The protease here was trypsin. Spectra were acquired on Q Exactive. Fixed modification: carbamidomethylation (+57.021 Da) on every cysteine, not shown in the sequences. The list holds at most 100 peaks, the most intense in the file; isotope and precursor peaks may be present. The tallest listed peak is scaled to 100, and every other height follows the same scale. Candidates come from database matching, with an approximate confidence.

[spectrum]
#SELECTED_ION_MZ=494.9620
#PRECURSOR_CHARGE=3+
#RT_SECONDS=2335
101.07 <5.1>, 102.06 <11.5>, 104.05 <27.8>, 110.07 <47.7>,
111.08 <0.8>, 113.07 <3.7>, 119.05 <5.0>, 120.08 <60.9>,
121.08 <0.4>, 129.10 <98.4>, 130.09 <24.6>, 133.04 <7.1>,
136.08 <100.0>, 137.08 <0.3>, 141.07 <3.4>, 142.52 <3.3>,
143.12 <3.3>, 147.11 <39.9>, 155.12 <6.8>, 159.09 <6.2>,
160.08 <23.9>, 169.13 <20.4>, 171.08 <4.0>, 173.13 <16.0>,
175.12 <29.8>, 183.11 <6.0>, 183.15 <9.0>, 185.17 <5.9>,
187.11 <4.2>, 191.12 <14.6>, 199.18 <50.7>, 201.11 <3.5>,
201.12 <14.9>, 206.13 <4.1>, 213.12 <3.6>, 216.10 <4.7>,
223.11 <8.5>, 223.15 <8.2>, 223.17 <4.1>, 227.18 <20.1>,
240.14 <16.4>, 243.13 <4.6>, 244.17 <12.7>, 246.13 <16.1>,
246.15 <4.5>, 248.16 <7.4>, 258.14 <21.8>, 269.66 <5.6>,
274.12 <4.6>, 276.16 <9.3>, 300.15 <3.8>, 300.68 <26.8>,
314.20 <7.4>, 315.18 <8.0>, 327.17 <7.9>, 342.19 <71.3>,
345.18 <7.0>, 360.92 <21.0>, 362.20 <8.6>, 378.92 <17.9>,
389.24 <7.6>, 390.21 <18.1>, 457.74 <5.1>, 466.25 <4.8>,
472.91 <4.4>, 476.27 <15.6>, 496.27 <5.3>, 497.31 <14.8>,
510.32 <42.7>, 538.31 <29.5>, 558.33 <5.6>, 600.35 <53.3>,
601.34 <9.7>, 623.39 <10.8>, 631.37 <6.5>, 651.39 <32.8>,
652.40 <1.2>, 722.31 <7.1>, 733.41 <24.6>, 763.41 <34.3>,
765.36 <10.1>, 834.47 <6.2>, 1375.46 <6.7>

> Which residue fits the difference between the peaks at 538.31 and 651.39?
They sit 113.08 apart, and that matches leucine or isoleucine (L/I) (residue mass 113.08).

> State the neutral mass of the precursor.
Result 1481.864 Da; calc: (m/z − 1.00728) × 3.

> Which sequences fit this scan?
RGQPVLVGTVSIEK (0.99)

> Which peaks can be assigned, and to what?
147.11 = y1; 276.16 = y2; 389.24 = y3; 476.27 = y4; 733.41 = y7; 342.19 = b3; 538.31 = b5; 269.66 = b5²⁺; 651.39 = b6; 129.10 = y1-H2O; 130.09 = y1-NH3; 258.14 = y2-H2O; 314.20 = a3; 510.32 = a5; 345.18 = GTVS internal; 101.07 = immonium Q; 102.06 = immonium E; 652.40 = b6+i

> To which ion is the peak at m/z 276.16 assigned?
For m/z 276.16, the assignment is y2: the last 2 residues (EK), charge 1+.

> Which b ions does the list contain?
b3, b5 and b6.

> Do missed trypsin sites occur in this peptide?
1 missed: after R1.